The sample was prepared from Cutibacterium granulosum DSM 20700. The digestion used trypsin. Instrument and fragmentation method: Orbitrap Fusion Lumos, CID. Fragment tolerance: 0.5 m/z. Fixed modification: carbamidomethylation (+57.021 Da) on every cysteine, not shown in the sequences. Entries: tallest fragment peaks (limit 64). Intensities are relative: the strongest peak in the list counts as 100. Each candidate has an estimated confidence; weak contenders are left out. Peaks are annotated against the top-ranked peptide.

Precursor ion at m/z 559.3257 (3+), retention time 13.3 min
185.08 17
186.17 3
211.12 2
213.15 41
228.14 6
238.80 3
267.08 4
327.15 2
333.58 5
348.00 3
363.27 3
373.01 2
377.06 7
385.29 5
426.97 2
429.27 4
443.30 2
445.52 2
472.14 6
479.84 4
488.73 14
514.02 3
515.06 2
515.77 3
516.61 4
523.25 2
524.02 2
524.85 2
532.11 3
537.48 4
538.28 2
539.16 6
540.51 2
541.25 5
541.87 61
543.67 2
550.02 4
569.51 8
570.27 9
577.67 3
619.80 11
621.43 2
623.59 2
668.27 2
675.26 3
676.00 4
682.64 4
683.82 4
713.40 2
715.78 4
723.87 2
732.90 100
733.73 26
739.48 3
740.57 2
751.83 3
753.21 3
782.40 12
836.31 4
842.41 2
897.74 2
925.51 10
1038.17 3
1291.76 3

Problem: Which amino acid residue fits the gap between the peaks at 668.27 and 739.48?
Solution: The peaks are 71.21 apart, matching alanine (A) with residue mass 71.04.

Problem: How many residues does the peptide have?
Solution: Residues: 15.

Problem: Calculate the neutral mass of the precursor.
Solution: (m/z − 1.00728) × 3 = 1674.955 Da.

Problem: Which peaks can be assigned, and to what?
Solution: {"y(4)": 537.48, "y(10) 2+": 569.51, "y(13) 2+ +VQV": 732.90, "y(13) 3+": 488.73, "y(14) 2+ +V": 782.40, "b(2) +IV": 213.15, "b(6)": 668.27, "b(7) +A": 739.48, "b(11) 2+": 570.27, "a(2)": 185.08, "b(7) iso1": 740.57}

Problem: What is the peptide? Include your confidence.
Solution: IVVQVEAANSKPHKR (99%)

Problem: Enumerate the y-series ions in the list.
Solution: y4, y10, y13 and y14.

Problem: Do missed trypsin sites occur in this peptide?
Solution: The missed-cleavage count is 1, with no cut after K14.

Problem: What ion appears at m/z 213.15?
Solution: m/z 213.15 is labelled b(2), which refers to the first 2 residues (IV), charge 1+.